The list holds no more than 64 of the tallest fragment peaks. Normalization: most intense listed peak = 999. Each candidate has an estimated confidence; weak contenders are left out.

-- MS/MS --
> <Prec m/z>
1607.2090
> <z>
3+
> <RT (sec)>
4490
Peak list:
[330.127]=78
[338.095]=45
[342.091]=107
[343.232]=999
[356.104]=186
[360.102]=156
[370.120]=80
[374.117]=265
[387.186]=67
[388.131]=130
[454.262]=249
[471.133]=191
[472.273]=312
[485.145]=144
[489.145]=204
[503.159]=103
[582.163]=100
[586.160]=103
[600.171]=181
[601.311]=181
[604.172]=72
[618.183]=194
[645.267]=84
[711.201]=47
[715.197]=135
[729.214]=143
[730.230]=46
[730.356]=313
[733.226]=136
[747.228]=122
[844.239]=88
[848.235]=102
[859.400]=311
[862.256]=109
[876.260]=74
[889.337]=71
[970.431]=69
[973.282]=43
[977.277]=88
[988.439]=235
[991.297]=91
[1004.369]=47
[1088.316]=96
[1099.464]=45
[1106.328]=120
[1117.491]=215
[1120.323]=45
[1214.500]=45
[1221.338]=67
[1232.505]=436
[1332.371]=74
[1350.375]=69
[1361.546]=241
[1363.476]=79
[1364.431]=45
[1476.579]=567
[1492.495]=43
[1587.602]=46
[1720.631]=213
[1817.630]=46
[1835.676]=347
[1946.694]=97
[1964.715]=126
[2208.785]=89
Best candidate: SVAEEEEDDEDDEDEEEDEDEEDEEDDEDEDEEEEEEPVK
Est. probability: 99%
Elemental formula: C185H263N41O110; Calculated monoisotopic mass: 4818.6246 Da; Error: -4.0 ppm; Matched intensity: 71%; Bond coverage: 20 of 39; Organism: Rattus norvegicus; Observed mass: 4818.605 Da; Order taken from the database: S1-E4, E7-D8, E10-D12, D14-E22, D23-E24, D27-E28, P38-K40
Peak annotations: 343.232 -> y3, 472.273 -> y4, 601.311 -> y5, 730.356 -> y6, 859.400 -> y7, 988.439 -> y8, 1117.491 -> y9, 1232.505 -> y10, 1361.546 -> y11, 1476.579 -> y12, 1720.631 -> y14, 1835.676 -> y15, 1964.715 -> y16, 2208.785 -> y18, 387.186 -> b4, 645.267 -> b6, 889.337 -> b8, 1004.369 -> b9, 1363.476 -> b12, 1492.495 -> b13, 454.262 -> y4-H2O, 970.431 -> y8-H2O, 1099.464 -> y9-H2O, 1214.500 -> y10-H2O, 1587.602 -> y13-H2O, 1946.694 -> y16-H2O, 330.127 -> AEE internal, 342.091 -> EDD-H2O internal, 356.104 -> EED-H2O internal, 360.102 -> EDD internal, 370.120 -> EEE-H2O internal, 374.117 -> EED internal, 388.131 -> EEE internal, 489.145 -> EEDD internal, 503.159 -> EEED internal

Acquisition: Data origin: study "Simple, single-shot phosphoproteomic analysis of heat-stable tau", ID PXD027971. Species in the dataset: Macaca mulatta and Rattus norvegicus. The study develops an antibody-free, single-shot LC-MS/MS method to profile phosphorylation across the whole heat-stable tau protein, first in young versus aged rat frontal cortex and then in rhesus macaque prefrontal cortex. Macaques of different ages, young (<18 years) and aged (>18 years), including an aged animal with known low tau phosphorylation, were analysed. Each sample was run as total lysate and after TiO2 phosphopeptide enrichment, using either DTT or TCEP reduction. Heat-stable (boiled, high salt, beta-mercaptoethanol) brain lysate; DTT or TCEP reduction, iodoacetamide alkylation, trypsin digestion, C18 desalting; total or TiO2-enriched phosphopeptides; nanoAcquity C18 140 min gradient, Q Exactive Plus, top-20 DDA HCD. Enzyme used for proteolysis: trypsin.